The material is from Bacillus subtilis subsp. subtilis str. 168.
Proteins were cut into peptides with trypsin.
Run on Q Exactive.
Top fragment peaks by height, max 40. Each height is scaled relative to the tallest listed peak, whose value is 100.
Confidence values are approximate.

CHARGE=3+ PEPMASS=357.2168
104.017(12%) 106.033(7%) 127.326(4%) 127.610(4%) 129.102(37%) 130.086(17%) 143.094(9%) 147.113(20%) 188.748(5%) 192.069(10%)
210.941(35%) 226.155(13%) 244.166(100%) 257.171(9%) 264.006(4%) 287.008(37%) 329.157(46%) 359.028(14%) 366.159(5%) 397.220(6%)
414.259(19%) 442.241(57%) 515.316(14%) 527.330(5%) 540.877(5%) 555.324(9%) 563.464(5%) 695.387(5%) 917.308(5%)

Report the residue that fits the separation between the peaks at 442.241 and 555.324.
It works out to 113.083, which fits leucine or isoleucine (L/I) (residue mass 113.084).

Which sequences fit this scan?
  GRDLLTGLPK: 0.99

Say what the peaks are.
147.11 y1 | 244.17 y2 | 515.32 y5 | 329.16 b3 | 442.24 b4 | 555.32 b5 | 129.10 y1-H2O | 130.09 y1-NH3 | 226.16 y2-H2O | 695.39 b7-H2O | 527.33 a5

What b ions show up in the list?
b3, b4 and b5.

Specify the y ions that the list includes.
y1, y2 and y5.

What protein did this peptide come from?
Cell shape-determining protein MreB (mreB, Q01465), residues 231 to 240.

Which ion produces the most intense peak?
That peak, m/z 244.166, is y2: the last 2 residues (PK), charge 1+.